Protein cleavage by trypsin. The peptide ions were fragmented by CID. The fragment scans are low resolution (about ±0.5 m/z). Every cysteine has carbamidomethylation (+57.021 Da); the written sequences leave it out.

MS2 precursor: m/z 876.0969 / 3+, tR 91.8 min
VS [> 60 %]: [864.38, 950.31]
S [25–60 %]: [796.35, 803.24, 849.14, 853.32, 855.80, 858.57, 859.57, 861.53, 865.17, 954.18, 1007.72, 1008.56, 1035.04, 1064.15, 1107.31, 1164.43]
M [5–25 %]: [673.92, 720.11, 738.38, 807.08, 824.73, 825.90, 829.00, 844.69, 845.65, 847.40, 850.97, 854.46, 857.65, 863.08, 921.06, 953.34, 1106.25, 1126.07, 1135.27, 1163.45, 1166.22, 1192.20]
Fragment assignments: y10+ (864.38), y25++ (1192.20), b14++ (796.35), b16++ (853.32), b19++ (954.18), b23++ (1135.27), b24++ (1163.45), y10-NH3+ (847.40)
Peptide call: DKDAM[Oxidation]VLSVLQMLMGGGGSFSAGGPGK (45%) / DKDAMVLSVLQM[Oxidation]LMGGGGSFSAGGPGK (35%) / DKDAMVLSVLQMLM[Oxidation]GGGGSFSAGGPGK (20%)